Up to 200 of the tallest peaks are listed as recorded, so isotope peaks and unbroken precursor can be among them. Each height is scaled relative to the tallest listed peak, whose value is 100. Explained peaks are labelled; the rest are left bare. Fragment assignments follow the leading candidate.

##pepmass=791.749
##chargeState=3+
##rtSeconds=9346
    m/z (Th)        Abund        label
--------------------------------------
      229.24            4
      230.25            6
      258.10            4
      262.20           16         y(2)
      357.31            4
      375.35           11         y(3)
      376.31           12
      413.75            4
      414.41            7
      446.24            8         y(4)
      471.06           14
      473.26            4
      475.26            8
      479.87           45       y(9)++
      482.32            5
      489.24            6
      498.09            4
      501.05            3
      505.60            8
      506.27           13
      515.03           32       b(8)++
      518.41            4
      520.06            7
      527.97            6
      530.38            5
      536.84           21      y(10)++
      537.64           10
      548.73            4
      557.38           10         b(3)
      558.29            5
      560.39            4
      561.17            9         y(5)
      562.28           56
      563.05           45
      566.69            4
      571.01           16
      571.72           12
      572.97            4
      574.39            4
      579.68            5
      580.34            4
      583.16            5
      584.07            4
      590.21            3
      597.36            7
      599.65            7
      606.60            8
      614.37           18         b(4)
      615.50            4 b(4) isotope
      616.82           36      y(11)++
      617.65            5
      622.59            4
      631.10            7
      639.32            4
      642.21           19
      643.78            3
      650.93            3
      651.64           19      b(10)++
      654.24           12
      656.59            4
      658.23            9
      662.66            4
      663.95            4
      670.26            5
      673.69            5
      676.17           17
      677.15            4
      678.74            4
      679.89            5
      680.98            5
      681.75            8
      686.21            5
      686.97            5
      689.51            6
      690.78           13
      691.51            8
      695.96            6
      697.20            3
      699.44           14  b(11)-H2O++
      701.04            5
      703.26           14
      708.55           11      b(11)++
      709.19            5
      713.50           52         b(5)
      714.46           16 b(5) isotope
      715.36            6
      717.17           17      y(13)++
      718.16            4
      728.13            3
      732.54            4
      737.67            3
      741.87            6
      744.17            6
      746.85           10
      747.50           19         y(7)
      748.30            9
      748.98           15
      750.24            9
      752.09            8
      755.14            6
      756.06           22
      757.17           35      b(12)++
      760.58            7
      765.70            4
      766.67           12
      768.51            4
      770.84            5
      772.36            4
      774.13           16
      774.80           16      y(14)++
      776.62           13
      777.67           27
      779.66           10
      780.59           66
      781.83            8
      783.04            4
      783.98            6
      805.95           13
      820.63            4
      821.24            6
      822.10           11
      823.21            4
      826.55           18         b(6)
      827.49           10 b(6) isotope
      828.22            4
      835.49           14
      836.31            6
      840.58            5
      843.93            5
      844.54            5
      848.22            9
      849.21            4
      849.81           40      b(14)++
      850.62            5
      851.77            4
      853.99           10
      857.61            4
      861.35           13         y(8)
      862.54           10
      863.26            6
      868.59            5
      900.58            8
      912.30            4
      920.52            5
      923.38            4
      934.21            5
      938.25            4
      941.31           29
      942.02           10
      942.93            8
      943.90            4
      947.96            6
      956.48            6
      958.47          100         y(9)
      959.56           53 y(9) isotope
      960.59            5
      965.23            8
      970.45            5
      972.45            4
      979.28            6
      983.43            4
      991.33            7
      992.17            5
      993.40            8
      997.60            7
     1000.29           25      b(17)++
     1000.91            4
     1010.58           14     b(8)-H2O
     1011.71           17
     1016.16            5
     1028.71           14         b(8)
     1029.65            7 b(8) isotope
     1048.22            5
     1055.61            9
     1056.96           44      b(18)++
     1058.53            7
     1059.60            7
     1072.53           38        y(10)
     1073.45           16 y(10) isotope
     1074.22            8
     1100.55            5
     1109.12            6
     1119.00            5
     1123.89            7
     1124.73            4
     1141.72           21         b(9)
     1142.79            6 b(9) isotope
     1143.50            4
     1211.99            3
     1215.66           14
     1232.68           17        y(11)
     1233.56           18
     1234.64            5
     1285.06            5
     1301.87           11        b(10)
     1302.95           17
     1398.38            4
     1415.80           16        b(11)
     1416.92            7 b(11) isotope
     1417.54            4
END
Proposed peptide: (tmt)-TLLGVLDSLC(cam)NPNADDALSR (prob. 99%)
Modifications: a TMT 6/10/11-plex tag on the N-terminus and carbamidomethylation on C10 | Calculated monoisotopic mass: 2372.2209 Da | Cleavages seen: 16 of 19 | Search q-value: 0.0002

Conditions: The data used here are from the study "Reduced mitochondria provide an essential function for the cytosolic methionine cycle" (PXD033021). Source species: Paratrimastix pyriformis. Conditions of this sample: material: cells; tmt channels: differential centrifugation subcellular fractions (LOPIT). Proteolytic enzyme: trypsin. These are CID spectra acquired on Orbitrap Fusion. Fragment masses are of low resolution, good to about 0.5 m/z.